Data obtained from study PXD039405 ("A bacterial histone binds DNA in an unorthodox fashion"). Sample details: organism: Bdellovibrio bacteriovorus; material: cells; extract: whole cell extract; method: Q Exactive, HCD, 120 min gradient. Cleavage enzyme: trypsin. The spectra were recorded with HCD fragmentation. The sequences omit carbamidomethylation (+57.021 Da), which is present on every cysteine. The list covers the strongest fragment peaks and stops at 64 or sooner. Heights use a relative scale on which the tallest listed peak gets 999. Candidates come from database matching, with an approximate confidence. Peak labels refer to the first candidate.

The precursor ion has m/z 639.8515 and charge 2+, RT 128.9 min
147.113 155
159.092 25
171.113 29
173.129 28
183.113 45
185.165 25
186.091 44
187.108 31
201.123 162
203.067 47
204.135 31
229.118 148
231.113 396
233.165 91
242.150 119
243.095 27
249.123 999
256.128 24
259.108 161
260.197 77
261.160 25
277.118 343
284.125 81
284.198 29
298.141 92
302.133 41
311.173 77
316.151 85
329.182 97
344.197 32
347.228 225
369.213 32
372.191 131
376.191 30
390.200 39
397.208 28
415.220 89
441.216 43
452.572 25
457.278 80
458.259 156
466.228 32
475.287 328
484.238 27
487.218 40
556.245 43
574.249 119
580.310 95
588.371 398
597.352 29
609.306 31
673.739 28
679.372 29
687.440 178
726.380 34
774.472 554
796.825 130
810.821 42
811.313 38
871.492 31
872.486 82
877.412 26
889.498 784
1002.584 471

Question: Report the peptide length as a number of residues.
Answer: Peptide length = 11 residues.

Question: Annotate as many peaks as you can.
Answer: 147.113 = y1+, 173.129 = internal SI-CO, 183.113 = internal SI-H2O, 187.108 = internal SV, 201.123 = internal SI, 203.067 = internal DS, 229.118 = internal LD, 233.165 = internal FL-CO, 242.150 = internal IQ, 249.123 = a2+, 259.108 = b2-H2O+, 260.197 = y2+, 261.160 = internal FL, 277.118 = b2+, 284.125 = internal DSV-H2O, 298.141 = internal LDS-H2O, 302.133 = internal DSV, 311.173 = internal IQS-H2O, 316.151 = internal LDS, 329.182 = internal IQS, 347.228 = y3+, 372.191 = b3-H2O+, 390.200 = b3+, 415.220 = internal LDSV, 457.278 = y4-H2O+, 458.259 = y4-NH3+, 475.287 = y4+, 487.218 = b4-H2O+, 574.249 = b5-H2O+, 588.371 = y5+, 687.440 = y6+, 774.472 = y7+, 871.492 = y8-H2O+, 889.498 = y8+, 1002.584 = y9+

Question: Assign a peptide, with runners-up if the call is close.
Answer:
  EFLDSVIQSIK, 99%